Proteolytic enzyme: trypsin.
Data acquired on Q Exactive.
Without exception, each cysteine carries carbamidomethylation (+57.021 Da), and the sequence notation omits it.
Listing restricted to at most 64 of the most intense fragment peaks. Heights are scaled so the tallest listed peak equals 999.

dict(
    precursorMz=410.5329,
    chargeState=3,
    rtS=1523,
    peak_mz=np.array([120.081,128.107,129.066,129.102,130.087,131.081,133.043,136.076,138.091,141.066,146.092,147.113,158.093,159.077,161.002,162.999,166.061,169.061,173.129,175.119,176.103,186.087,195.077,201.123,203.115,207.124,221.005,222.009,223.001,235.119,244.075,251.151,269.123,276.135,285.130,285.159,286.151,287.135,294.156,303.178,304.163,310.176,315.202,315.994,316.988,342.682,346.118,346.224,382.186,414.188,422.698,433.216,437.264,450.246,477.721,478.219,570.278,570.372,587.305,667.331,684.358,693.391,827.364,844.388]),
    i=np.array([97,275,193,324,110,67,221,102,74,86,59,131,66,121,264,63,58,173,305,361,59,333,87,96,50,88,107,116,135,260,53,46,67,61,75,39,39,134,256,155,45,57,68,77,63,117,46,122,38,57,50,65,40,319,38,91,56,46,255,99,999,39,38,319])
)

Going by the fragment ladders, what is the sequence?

The precursor at m/z 410.5329 with charge 3+ has a neutral mass of 1228.577 Da.

y ladder from the C-terminus, baseline water + proton = 19.018:
y1 175.119: +156.101 = R
y2 303.178: +128.059 = Q
y3 450.246: +147.068 = F
y4 587.305: +137.059 = H
y5 684.358: +97.053 = P
y6 844.388: +160.030 = C(+57.02)
End of the y ladder to MH+: 385.20 = a gap, left open

From these steps alone: [gap 385.20]CPHFQR.

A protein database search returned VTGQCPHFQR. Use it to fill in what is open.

VTGQ weighs 385.196, for the gap of 385.20.
Peptide mass: 1228.577 Da (calculated).

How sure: near certain, 99%
Fragment ions: 120.081 [immonium F], 131.081 [int TG-CO], 133.043 [immonium C(cam)], 141.066 [int TG-H2O], 158.093 [y1-NH3], 159.077 [int TG], 173.129 [a2], 175.119 [y1], 186.087 [int GQ], 201.123 [b2], 207.124 [int PH-CO], 235.119 [int PH], 269.123 [int TGQ-H2O], 276.135 [int FQ], 286.151 [y2-NH3], 287.135 [int TGQ], 294.156 [y4^2], 303.178 [y2], 342.682 [y5^2], 346.118 [int GQC], 382.186 [int PHF], 414.188 [y6-NH3^2], 422.698 [y6^2], 433.216 [y3-NH3], 450.246 [y3], 478.219 [y7-NH3^2], 570.278 [y4-NH3], 587.305 [y4], 667.331 [y5-NH3], 684.358 [y5], 827.364 [y6-NH3], 844.388 [y6]